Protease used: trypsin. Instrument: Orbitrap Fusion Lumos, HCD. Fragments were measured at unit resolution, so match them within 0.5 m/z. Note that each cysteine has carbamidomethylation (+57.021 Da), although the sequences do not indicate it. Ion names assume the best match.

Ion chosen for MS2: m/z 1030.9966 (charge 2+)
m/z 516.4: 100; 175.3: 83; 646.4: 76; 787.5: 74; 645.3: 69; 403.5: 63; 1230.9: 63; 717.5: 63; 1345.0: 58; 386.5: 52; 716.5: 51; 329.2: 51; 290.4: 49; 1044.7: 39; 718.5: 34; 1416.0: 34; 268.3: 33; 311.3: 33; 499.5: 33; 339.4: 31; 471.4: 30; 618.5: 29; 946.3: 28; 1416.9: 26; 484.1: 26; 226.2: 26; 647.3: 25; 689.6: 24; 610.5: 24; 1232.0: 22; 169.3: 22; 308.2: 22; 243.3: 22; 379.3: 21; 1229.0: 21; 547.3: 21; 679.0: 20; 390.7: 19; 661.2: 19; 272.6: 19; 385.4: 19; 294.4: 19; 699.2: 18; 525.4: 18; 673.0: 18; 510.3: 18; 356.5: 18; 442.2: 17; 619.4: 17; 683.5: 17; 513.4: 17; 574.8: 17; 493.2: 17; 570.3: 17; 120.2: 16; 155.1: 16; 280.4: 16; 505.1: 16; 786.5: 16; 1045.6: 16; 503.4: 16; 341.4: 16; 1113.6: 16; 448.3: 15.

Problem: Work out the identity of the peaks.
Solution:
m/z 175.3: y1
m/z 290.4: y2
m/z 403.5: y3
m/z 516.4: y4
m/z 645.3: y5
m/z 716.5: y6
m/z 787.5: y7
m/z 1044.7: y9
m/z 1230.9: y10
m/z 1345.0: y11
m/z 673.0: y11²⁺
m/z 1416.0: y12
m/z 946.3: y16²⁺
m/z 268.3: b3
m/z 339.4: b4
m/z 499.5: b5
m/z 646.4: b6
m/z 717.5: b7
m/z 385.4: y3-H2O
m/z 311.3: a4
m/z 471.4: a5
m/z 618.5: a6
m/z 689.6: a7
m/z 120.2: imm F
m/z 647.3: b6 M+1
m/z 718.5: b7 M+1
m/z 1045.6: y9 M+1
m/z 1232.0: y10 M+1

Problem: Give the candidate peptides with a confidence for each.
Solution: LGPACFANWQEAAELLDR (prob. 99%)